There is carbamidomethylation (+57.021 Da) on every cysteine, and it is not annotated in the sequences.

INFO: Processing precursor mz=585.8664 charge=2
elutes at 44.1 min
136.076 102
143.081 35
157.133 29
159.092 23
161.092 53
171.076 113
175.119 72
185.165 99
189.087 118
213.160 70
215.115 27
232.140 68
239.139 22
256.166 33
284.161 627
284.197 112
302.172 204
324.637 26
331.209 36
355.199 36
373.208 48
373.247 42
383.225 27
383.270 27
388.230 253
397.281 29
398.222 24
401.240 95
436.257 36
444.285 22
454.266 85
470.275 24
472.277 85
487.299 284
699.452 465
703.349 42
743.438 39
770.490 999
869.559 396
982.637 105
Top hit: STLVAIVVGVGR (very high)
Modified residues: none
Calculated mass: 1169.7132 Da
Mass error: +4.3 ppm
Explained intensity: 90%
Cleavages seen: 9 of 11
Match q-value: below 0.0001
From protein: Peptidyl-prolyl cis-trans isomerase FKBP10 (Fkbp10, Q61576)
Taxon: Mus musculus
Precursor neutral mass: 1169.718 Da
Order taken from the database: S1-T2, I6-V7
Assignments: 161.092: a2, 171.076: b2-H2O, 175.119: y1, 185.165: int LV-CO, 189.087: b2, 213.160: int LV, 215.115: y2-NH3, 232.140: y2, 256.166: int VVG, 284.161: b3-H2O, 284.197: int LVA, 302.172: b3, 331.209: y3, 373.247: a4, 383.225: b4-H2O, 388.230: y4, 397.281: int LVAI, 401.240: b4, 444.285: a5, 454.266: b5-H2O, 470.275: y5-NH3, 472.277: b5, 487.299: y5, 699.452: y7, 770.490: y8, 869.559: y9, 982.637: y10

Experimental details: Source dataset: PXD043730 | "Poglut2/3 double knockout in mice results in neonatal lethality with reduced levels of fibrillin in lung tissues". Sample origin: Mus musculus. Proteolysis: trypsin. Instrument used: Q Exactive. Fragmentation used: HCD.